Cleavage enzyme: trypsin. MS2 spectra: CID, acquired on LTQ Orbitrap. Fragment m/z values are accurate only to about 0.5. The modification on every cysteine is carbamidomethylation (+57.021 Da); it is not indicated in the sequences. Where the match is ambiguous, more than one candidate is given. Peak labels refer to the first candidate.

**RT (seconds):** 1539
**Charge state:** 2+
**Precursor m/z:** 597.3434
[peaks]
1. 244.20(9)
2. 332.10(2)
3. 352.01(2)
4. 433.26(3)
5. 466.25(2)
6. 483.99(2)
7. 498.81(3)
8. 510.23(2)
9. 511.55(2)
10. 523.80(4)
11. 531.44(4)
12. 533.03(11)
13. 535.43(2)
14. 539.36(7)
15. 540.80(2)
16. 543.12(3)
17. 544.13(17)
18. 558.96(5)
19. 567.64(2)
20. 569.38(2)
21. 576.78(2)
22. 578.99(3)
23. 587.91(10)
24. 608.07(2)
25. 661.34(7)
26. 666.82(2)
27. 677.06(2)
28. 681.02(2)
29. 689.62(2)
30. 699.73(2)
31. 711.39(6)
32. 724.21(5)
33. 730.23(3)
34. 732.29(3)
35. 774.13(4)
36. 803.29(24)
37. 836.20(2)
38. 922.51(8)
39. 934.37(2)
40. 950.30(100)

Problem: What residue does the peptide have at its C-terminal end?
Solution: That is lysine (K).

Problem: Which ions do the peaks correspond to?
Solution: y2 (244.20), y5 (533.03), y9++ (540.80), b3 (433.26), b5 (661.34), b6 (732.29), b7 (803.29), b8 (950.30), a8 (922.51), p-H2O++ (587.91)

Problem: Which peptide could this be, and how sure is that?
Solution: {"IYRVEAAFPK": "99%"}

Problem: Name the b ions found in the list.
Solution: b3, b5, b6, b7 and b8.

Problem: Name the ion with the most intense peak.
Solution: Ion b8 is the peak at m/z 950.30: the first 8 residues (IYRVEAAF), charge 1+.